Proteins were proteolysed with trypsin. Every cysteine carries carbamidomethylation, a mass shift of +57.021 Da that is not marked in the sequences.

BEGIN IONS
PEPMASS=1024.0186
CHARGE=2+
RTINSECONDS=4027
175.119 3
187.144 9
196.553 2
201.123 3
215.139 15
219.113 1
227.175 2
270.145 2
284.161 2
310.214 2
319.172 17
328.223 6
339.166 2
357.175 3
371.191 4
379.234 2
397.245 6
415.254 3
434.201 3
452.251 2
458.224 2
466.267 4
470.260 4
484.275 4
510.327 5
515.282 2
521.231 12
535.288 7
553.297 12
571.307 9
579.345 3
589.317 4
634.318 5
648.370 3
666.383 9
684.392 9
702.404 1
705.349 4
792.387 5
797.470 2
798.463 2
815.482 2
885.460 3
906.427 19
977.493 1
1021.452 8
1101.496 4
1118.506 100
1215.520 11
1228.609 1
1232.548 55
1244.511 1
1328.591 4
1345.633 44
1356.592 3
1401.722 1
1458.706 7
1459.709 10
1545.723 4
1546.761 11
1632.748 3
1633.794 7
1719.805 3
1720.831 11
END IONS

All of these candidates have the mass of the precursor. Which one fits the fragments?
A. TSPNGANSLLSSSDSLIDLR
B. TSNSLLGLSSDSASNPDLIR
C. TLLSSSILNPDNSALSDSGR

C, sequence TLLSSSILNPDNSALSDSGR. b and y ions with a match: 1 for A, 1 for B and 20 for C.

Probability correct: 0.99
Matched peaks:
* 175.12 = y1
* 319.17 = y3
* 434.20 = y4
* 521.23 = y5
* 634.32 = y6
* 705.35 = y7
* 792.39 = y8
* 906.43 = y9
* 1021.45 = y10
* 1118.51 = y11
* 1232.55 = y12
* 1345.63 = y13
* 1458.71 = y14
* 1719.81 = y17
* 215.14 = b2
* 328.22 = b3
* 415.25 = b4
* 589.32 = b6
* 702.40 = b7
* 815.48 = b8
* 1215.52 = y12-NH3
* 310.21 = b3-H2O
* 397.25 = b4-H2O
* 484.28 = b5-H2O
* 571.31 = b6-H2O
* 684.39 = b7-H2O
* 797.47 = b8-H2O
* 187.14 = a2
* 201.12 = int LS
* 227.18 = int LL
* 1459.71 = y14 M+1